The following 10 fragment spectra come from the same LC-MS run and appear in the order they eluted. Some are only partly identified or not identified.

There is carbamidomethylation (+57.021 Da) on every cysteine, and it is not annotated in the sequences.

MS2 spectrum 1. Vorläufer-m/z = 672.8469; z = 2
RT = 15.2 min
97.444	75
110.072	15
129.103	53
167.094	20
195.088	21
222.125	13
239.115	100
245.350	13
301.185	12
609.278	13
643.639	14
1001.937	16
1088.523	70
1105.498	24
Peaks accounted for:
mz,ion
1088.523,y(10)
129.103,y(1)-H2O
Ranked matches:
1. KQTENARPSGEK | 60%

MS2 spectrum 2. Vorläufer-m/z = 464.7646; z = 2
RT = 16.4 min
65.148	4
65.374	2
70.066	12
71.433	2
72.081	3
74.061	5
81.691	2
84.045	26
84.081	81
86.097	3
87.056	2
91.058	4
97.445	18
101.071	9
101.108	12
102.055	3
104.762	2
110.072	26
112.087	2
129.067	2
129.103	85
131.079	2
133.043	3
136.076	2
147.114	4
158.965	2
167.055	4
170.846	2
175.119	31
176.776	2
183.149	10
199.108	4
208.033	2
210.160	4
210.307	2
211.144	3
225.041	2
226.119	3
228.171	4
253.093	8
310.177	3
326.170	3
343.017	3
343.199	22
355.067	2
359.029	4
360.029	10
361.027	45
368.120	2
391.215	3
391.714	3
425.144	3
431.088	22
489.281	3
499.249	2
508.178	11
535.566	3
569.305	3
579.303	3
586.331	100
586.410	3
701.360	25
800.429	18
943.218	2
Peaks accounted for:
mz,ion
175.119,y(1)
489.281,y(4)
586.331,y(5)
701.360,y(6)
800.429,y(7)
228.171,b(2)
343.199,b(3)
569.305,y(5)-NH3
391.714,y(7)-H2O++
210.160,b(2)-H2O
211.144,b(2)-NH3
326.170,b(3)-NH3
101.108,a(1)
70.066,Imm-P
72.081,Imm-V
84.081,Imm-K-NH3
112.087,Imm-R-NH3
Ranked matches:
1. KVDPAKDR | 99%
Chemical formula: C39H69N13O13; Matched intensity: 47%

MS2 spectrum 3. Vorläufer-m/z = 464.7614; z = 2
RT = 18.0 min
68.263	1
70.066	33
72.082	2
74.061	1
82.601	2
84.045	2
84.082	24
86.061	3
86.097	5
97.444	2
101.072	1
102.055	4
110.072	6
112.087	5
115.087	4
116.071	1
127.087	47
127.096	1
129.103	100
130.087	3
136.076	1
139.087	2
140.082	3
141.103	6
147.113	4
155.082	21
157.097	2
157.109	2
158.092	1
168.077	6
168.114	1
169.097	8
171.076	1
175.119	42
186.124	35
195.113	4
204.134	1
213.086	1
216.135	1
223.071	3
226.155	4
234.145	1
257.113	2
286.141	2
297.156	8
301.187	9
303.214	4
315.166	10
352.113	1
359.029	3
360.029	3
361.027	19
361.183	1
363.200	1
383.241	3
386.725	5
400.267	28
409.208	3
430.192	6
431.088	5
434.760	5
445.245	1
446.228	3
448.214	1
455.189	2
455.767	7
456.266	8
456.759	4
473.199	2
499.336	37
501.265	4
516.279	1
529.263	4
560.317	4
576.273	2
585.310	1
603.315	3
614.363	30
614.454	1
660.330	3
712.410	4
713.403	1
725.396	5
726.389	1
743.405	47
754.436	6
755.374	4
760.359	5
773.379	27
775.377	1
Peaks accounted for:
mz,ion
175.119,y(1)
303.214,y(2)
400.267,y(3)
499.336,y(4)
614.363,y(5)
743.405,y(6)
186.124,b(2)
315.166,b(3)
430.192,b(4)
529.263,b(5)
157.109,y(1)-H2O
158.092,y(1)-NH3
383.241,y(3)-NH3
725.396,y(6)-H2O
363.200,y(6)-H2O++
168.114,b(2)-H2O
169.097,b(2)-NH3
297.156,b(3)-H2O
501.265,a(5)
226.155,internal PK
70.066,Imm-P
72.082,Imm-V
84.045,Imm-E-H2O
84.082,Imm-K-NH3
102.055,Imm-E
112.087,Imm-R-NH3
Ranked matches:
1. GKEDVPKR | 90%
Chemical formula: C39H69N13O13; Matched intensity: 48%

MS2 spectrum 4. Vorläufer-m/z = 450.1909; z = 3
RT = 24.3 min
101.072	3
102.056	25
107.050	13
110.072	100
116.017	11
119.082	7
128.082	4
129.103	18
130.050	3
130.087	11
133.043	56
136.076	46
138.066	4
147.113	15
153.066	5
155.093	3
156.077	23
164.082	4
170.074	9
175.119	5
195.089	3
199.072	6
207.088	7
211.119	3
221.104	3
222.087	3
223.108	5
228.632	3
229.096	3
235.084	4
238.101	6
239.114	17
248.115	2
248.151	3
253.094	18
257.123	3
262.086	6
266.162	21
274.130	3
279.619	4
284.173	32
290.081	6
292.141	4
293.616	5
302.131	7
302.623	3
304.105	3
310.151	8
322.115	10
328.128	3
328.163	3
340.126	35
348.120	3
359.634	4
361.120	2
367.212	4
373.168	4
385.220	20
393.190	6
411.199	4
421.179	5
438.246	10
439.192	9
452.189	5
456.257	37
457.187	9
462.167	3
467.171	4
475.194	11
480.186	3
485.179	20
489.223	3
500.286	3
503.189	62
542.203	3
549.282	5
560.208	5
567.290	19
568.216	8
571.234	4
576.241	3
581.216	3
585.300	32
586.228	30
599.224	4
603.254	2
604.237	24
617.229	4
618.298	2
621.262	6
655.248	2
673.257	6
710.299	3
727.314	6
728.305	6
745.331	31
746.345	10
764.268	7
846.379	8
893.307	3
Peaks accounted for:
mz,ion
175.119,y(1)
604.237,y(5)
302.623,y(5)++
764.268,y(6)
893.307,y(7)
745.331,b(6)
373.168,b(6)++
586.228,y(5)-H2O
293.616,y(5)-H2O++
727.314,b(6)-H2O
728.305,b(6)-NH3
102.056,a(1)
133.043,Imm-C(cam)
Ranked matches:
1. EKPTECPDCGR | 65%

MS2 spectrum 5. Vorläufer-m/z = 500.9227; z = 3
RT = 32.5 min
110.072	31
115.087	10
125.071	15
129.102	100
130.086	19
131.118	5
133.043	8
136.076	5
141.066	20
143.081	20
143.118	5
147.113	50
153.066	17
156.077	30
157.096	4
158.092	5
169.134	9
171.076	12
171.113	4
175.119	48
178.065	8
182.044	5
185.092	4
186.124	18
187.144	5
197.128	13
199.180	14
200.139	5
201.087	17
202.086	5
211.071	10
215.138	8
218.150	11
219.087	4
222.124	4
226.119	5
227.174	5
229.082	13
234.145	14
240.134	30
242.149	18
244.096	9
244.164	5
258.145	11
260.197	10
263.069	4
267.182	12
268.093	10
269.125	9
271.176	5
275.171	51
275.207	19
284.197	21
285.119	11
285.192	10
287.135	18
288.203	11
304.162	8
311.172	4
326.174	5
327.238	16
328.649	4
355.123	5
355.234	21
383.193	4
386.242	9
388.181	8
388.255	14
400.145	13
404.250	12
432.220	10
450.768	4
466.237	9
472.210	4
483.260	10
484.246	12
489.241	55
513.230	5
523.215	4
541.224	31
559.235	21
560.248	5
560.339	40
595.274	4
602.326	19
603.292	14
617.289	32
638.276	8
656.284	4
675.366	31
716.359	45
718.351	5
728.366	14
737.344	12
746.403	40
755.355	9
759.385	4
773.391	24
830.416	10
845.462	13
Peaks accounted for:
mz,ion
147.113,y(1)
275.207,y(2)
404.250,y(3)
560.339,y(5)
675.366,y(6)
746.403,y(7)
845.462,y(8)
258.145,b(2)
559.235,b(5)
656.284,b(6)
328.649,b(6)++
755.355,b(7)
129.102,y(1)-H2O
130.086,y(1)-NH3
386.242,y(3)-H2O
240.134,b(2)-H2O
541.224,b(5)-H2O
638.276,b(6)-H2O
737.344,b(7)-H2O
383.193,internal DAPV
Ranked matches:
1. EKDDAPVADGVEKK | 99%
Chemical formula: C63H105N17O25; Matched intensity: 32%

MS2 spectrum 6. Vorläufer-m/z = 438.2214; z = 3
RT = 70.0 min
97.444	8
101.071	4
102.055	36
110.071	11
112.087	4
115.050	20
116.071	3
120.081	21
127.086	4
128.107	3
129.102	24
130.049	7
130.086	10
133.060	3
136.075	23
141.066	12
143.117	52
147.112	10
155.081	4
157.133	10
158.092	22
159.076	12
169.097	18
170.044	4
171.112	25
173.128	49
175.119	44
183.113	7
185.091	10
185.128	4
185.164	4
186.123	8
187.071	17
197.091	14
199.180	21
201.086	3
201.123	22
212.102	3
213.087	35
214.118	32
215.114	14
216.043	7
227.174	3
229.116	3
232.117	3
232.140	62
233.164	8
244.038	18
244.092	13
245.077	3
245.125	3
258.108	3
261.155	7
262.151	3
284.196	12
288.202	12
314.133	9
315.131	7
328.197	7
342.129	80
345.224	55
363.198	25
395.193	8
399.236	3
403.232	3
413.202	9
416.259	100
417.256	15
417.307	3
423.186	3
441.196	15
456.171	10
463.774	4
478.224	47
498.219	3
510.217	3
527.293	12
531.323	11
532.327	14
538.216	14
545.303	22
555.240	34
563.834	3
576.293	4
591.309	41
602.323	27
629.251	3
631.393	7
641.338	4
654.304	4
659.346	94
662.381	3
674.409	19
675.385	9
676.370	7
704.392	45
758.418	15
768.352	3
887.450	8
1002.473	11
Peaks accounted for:
mz,ion
175.119,y(1)
232.140,y(2)
345.224,y(3)
416.259,y(4)
545.303,y(5)
602.323,y(6)
659.346,y(7)
758.418,y(8)
887.450,y(9)
1002.473,y(10)
214.118,b(2)
555.240,b(5)
654.304,b(6)
768.352,b(8)
158.092,y(1)-NH3
215.114,y(2)-NH3
328.197,y(3)-NH3
399.236,y(4)-NH3
527.293,y(5)-H2O
641.338,y(7)-H2O
197.091,b(2)-NH3
538.216,b(5)-NH3
186.123,a(2)
244.092,internal GGE
258.108,internal GEA
315.131,internal GGEA
342.129,internal PDE
441.196,internal PDEV
456.171,internal NPDE
498.219,internal PDEVG
102.055,Imm-E
112.087,Imm-R-NH3
Ranked matches:
1. VNPDEVGGEALGR | 99%
Chemical formula: C54H89N17O21; Matched intensity: 48%

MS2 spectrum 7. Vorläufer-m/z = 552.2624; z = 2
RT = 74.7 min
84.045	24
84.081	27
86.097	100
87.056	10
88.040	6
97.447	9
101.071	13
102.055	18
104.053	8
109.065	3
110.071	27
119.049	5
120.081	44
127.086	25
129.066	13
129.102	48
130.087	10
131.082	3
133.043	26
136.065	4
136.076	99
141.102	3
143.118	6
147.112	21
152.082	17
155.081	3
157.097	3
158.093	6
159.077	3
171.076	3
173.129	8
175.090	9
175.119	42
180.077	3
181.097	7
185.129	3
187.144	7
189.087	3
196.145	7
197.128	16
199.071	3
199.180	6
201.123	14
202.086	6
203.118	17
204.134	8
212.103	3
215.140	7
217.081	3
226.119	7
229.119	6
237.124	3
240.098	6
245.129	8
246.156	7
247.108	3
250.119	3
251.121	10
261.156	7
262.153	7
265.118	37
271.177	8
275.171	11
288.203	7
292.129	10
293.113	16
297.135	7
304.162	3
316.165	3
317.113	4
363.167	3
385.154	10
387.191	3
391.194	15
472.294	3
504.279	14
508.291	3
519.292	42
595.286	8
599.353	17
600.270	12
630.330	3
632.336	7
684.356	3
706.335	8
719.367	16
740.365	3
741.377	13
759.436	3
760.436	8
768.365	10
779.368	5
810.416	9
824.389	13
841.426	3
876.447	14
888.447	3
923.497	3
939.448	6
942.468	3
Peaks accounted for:
mz,ion
175.119,y(1)
304.162,y(2)
391.194,y(3)
504.279,y(4)
632.336,y(5)
719.367,y(6)
385.154,b(3)
158.093,y(1)-NH3
84.045,a(1)
197.128,a(2)
86.097,Imm-L/I
101.071,Imm-Q
102.055,Imm-E
133.043,Imm-C(cam)
Ranked matches:
1. (-17.03)-QICSQLSER | 99%
Chemical formula: C44H74N14O17S; Matched intensity: 26%

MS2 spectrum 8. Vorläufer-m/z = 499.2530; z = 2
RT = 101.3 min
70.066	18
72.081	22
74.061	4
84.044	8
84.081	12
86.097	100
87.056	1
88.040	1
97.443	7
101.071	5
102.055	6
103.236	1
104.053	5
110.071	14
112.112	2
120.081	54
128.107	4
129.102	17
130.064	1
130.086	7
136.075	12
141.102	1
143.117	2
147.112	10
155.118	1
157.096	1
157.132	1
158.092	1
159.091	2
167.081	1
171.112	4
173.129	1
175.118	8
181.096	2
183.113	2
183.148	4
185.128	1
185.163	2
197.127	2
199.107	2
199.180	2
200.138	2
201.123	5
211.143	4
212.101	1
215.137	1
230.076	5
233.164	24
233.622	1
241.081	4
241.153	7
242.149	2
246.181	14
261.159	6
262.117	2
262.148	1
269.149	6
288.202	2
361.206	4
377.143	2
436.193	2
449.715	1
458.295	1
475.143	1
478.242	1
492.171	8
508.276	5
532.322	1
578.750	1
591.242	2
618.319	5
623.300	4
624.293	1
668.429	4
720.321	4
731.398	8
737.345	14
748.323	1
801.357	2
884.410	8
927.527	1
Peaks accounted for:
mz,ion
147.112,y(1)
246.181,y(2)
361.206,y(3)
508.276,y(4)
623.300,y(5)
737.345,y(6)
884.410,y(7)
261.159,b(2)
129.102,y(1)-H2O
130.086,y(1)-NH3
720.321,y(6)-NH3
233.164,a(2)
230.076,internal ND
262.117,internal FN
377.143,internal FND
492.171,internal NDFD
72.081,Imm-V
84.081,Imm-K-NH3
86.097,Imm-L/I
87.056,Imm-N
88.040,Imm-D
120.081,Imm-F
Ranked matches:
1. LFNDFDVK | 99%
Chemical formula: C47H68N10O14; Matched intensity: 62%

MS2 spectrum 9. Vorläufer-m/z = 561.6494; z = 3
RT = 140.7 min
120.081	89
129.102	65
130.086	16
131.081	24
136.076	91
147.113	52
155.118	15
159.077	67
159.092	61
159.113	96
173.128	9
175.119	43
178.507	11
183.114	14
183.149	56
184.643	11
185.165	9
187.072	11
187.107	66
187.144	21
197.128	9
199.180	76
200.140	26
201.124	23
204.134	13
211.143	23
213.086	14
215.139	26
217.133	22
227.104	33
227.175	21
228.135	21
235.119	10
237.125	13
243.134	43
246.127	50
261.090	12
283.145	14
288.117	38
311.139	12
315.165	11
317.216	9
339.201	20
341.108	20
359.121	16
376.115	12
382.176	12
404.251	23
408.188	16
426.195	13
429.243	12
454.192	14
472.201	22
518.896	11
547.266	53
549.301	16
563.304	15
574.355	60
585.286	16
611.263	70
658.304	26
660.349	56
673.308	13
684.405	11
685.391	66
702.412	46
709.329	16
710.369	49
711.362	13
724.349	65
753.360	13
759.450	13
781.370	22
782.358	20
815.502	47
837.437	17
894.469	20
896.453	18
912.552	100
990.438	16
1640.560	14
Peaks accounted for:
mz,ion
147.113,y(1)
317.216,y(3)
159.113,y(3)++
404.251,y(4)
574.355,y(6)
702.412,y(7)
815.502,y(8)
912.552,y(9)
187.107,b(2)
658.304,b(7)
129.102,y(1)-H2O
130.086,y(1)-NH3
684.405,y(7)-H2O
685.391,y(7)-NH3
315.165,internal GLSG
339.201,internal PLQ
359.121,internal EGGD
Ranked matches:
1. SVLEGGDIPLQGLSGLK | 99%
Chemical formula: C74H127N19O25; Matched intensity: 30%

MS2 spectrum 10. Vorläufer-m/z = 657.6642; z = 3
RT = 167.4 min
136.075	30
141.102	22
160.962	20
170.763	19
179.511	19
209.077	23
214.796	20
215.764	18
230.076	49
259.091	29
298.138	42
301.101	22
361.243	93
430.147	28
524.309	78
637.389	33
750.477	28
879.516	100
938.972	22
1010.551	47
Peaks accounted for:
mz,ion
361.243,y(3)
524.309,y(4)
637.389,y(5)
750.477,y(6)
879.516,y(7)
1010.551,y(8)
230.076,b(2)
298.138,internal PAE
136.075,Imm-Y
Ranked matches:
1. DNPAEYASLMEILYTLK | 90%
Chemical formula: C89H139N19O29S; Matched intensity: 67%

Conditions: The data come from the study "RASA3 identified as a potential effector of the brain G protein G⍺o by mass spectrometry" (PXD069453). Species of origin: Mus musculus. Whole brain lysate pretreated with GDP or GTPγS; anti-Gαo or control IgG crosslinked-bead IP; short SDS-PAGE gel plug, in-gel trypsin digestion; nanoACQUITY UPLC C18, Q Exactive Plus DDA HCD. Conditions of this sample: material: whole brain lysate immunoprecipitate; treatment: anti-Gαo IP, GDP; dose: 100 µM nucleotide; extract: gel plug in-gel tryptic digest. Proteolysis was carried out with trypsin. Instrument = Q Exactive Plus; fragmentation = HCD.